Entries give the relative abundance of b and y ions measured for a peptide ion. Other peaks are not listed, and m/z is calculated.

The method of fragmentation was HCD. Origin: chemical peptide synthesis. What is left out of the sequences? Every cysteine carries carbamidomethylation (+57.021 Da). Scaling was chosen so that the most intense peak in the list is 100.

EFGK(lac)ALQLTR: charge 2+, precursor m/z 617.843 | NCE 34
175.119 100 y(1)
276.167 6 y(2)
277.118 6 b(2)
389.251 6 y(3)
517.309 15 y(4)
630.393 25 y(5)
701.430 57 y(6)
901.547 5 y(7)
958.568 31 y(8)

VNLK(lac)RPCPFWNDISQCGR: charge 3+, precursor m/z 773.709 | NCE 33
175.119 74 y(1)
214.119 93 b(2)
232.140 12 y(2)
327.203 28 b(3)
683.420 36 b(5)
1110.526 100 y(17)++

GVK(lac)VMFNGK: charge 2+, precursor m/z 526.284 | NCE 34
147.113 50 y(1)
157.097 32 b(2)
204.134 27 y(2)
318.177 50 y(3)
357.213 61 b(3)
424.720 57 b(7)++
448.239 19 y(7)++
456.282 10 b(4)
465.246 58 y(4)
596.286 100 y(5)
695.354 84 y(6)
895.471 54 y(7)

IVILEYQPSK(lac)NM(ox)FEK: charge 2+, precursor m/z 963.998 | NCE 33
147.113 10 y(1)
213.160 79 b(2)
326.244 50 b(3)
423.224 9 y(3)
439.328 9 b(4)
534.755 3 y(8)++
568.370 9 b(5)
570.259 3 y(4)
684.302 14 y(5)
884.418 7 y(6)
907.456 6 y(14)++
971.450 8 y(7)
1068.503 100 y(8)
1196.562 3 y(9)
1359.625 21 y(10)
1488.667 13 y(11)
1601.752 5 y(12)

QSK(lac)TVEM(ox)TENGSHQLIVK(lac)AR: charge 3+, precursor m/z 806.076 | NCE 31
175.119 100 y(1)
216.098 5 b(2)
246.156 12 y(2)
416.214 30 b(3)
446.272 28 y(3)
446.708 3 b(7)++
497.232 3 b(8)++
518.817 2 y(8)++
545.341 14 y(4)
647.285 13 b(11)++
647.865 29 y(11)++
658.425 16 y(5)
712.386 9 y(12)++
762.910 28 y(13)++
771.509 16 y(6)
823.360 4 b(14)++
836.428 26 y(14)++
899.567 14 y(7)
900.949 22 y(15)++
936.444 8 b(16)++
950.483 35 y(16)++
985.978 5 b(17)++
993.456 1 b(8)
1001.007 24 y(17)++
1036.626 9 y(8)
1101.065 11 y(18)++
1121.555 1 b(19)++
1122.498 3 b(9)
1123.658 1 y(9)
1180.680 4 y(10)
1294.723 4 y(11)
1524.813 2 y(13)

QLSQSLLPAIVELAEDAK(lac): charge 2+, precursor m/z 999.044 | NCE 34
242.150 29 b(2)
329.182 100 b(3)
544.273 11 b(5)
614.327 23 y(11)++
847.404 23 y(7)
946.473 14 y(8)
1130.594 9 y(10)
1227.647 80 y(11)
1340.731 10 y(12)

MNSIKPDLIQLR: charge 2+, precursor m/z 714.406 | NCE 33
175.119 10 y(1)
246.091 17 b(2)
288.203 2 y(2)
333.123 27 b(3)
416.262 3 y(3)
427.758 1 y(7)++
446.207 2 b(4)
491.806 10 y(8)++
529.346 2 y(4)
591.864 2 y(10)++
642.430 17 y(5)
648.885 4 y(11)++
671.354 1 b(6)
757.457 3 y(6)
786.381 1 b(7)
854.509 100 y(7)
899.466 1 b(8)
982.604 27 y(8)
1095.688 5 y(9)
1182.720 7 y(10)
1296.763 1 y(11)

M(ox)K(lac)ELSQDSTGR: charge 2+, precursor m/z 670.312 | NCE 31
175.119 67 y(1)
232.140 16 y(2)
268.127 4 y(5)++
333.188 3 y(3)
348.159 79 b(2)
420.220 30 y(4)
432.215 5 y(8)++
477.201 49 b(3)
535.247 16 y(5)
583.256 1 b(10)++
590.285 16 b(4)
663.306 20 y(6)
677.317 2 b(5)
750.338 65 y(7)
805.376 3 b(6)
863.422 100 y(8)
992.464 77 y(9)
1192.580 14 y(10)

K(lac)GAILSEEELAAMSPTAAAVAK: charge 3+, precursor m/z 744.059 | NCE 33
147.113 8 y(1)
218.150 9 y(2)
258.145 8 b(2)
316.192 2 y(7)++
317.218 10 y(3)
329.182 24 b(3)
364.719 22 y(8)++
386.216 2 b(7)++
388.255 14 y(4)
408.235 6 y(9)++
442.266 24 b(4)
450.737 10 b(8)++
459.293 10 y(5)
515.259 23 b(9)++
555.350 26 b(5)
571.801 25 b(10)++
601.334 47 y(13)++
607.319 18 b(11)++
631.377 9 y(7)
642.382 6 b(6)
728.430 79 y(8)
771.425 18 b(7)
800.400 4 b(15)++
815.462 68 y(9)
886.443 2 b(17)++
900.467 25 b(8)
946.503 55 y(10)
1017.540 40 y(11)
1029.510 100 b(9)
1088.577 24 y(12)
1142.594 10 b(10)
1201.661 5 y(13)
1213.631 7 b(11)
1284.668 6 b(12)

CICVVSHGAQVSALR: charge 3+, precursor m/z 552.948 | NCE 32
175.119 86 y(1)
223.640 1 y(4)++
274.122 100 b(2)
288.203 5 y(2)
359.240 5 y(3)
434.153 10 b(3)
446.272 12 y(4)
469.762 13 y(9)++
492.723 1 b(9)++
513.278 21 y(10)++
533.221 4 b(4)
545.341 4 y(5)
556.752 1 b(10)++
562.812 18 y(11)++
606.287 1 b(11)++
612.346 26 y(12)++
632.289 1 b(5)
649.803 1 b(12)++
673.399 2 y(6)
685.321 1 b(13)++
692.362 41 y(13)++
744.436 9 y(7)
748.904 6 y(14)++
801.458 25 y(8)
938.517 3 y(9)
1025.549 13 y(10)
1112.498 1 b(10)
1124.617 7 y(11)

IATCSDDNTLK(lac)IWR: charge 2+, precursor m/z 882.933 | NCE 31
175.119 100 y(1)
185.128 95 b(2)
286.176 27 b(3)
361.198 79 y(2)
474.282 84 y(3)
533.239 2 b(5)
559.304 8 y(8)++
660.333 5 y(10)++
674.398 57 y(4)
763.293 6 b(7)
787.482 32 y(5)
795.877 5 b(13)++
826.391 4 y(13)++
888.530 16 y(6)
1002.573 40 y(7)
1117.600 22 y(8)
1232.627 44 y(9)
1319.659 90 y(10)
1404.667 8 b(12)

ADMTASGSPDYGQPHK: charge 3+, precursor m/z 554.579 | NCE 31
147.113 48 y(1)
187.071 20 b(2)
283.656 1 y(5)++
284.172 100 y(2)
318.112 8 b(3)
365.188 5 y(6)++
381.224 54 y(3)
419.159 4 b(4)
422.701 4 y(7)++
471.227 66 y(8)++
490.197 3 b(5)
509.283 12 y(4)
514.743 10 y(9)++
543.254 4 y(10)++
566.305 15 y(5)
577.229 1 b(6)
586.770 6 y(11)++
622.289 10 y(12)++
672.813 4 y(13)++
729.368 27 y(6)
844.395 8 y(7)
941.448 50 y(8)
1028.480 1 y(9)
1085.501 4 y(10)
1172.533 10 y(11)
1243.570 1 y(12)

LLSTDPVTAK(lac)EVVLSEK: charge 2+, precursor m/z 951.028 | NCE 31
147.113 23 y(1)
227.175 100 b(2)
276.155 11 y(2)
314.207 26 b(3)
363.187 37 y(3)
476.271 44 y(4)
502.287 3 y(8)++
530.282 27 b(5)
575.340 29 y(5)
614.327 2 b(11)++
627.335 7 b(6)
674.408 11 y(6)
686.390 28 y(12)++
726.403 5 b(7)
743.904 3 y(13)++
803.451 24 y(7)
827.451 7 b(8)
1003.567 23 y(8)
1074.604 23 y(9)
1098.604 2 b(10)
1175.652 67 y(10)
1274.720 6 y(11)
1326.715 1 b(12)
1371.773 75 y(12)
1486.800 5 y(13)
1587.848 1 y(14)
1674.880 12 y(15)

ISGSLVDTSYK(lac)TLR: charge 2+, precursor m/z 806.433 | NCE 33
175.119 48 y(1)
201.123 20 b(2)
258.145 9 b(3)
288.203 7 y(2)
345.177 25 b(4)
389.251 7 y(3)
458.261 5 b(5)
589.367 6 y(4)
752.430 7 y(5)
839.462 17 y(6)
940.510 30 y(7)
1055.537 100 y(8)
1154.605 56 y(9)
1267.689 14 y(10)
1354.721 5 y(11)
1411.743 15 y(12)
1498.775 13 y(13)